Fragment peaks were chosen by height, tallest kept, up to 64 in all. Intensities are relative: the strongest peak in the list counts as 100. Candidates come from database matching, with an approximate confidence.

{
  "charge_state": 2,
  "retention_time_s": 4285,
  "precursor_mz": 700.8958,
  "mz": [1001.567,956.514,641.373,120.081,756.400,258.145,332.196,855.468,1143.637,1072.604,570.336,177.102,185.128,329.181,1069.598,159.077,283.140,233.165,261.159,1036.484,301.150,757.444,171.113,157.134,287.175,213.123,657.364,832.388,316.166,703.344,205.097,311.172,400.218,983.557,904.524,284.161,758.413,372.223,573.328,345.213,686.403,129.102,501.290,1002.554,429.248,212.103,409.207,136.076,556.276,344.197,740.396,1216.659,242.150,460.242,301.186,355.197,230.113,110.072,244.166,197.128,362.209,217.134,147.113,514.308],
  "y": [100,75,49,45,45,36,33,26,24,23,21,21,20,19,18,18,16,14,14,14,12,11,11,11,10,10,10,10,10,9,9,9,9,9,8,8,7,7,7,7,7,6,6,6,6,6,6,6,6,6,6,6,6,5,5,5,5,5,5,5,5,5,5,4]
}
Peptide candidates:
- ALFITVDAPQLGR (99%)
Molecular formula: C64H105N17O18; Calculated mass: 1399.7823 Da; Precursor mass error: -3.8 ppm
Explained peaks: [(570.336, "y5"), (641.373, "y6"), (756.400, "y7"), (855.468, "y8"), (956.514, "y9"), (1069.598, "y10"), (1216.659, "y11"), (185.128, "b2"), (332.196, "b3"), (157.134, "a2"), (344.197, "int(FIT-H2O)"), (362.209, "int(FIT)"), (120.081, "imm. F")]

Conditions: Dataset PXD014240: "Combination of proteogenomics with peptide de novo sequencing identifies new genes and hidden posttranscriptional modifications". Material from Sordaria macrospora was analysed. Sample conditions: strain: R19027 (wild type); genotype: wild type; genome: PRJNA391581; material: mycelium; time: 7 days; medium: BMM liquid medium; method: trypsin digestion, pH 8. Enzyme used for proteolysis: trypsin.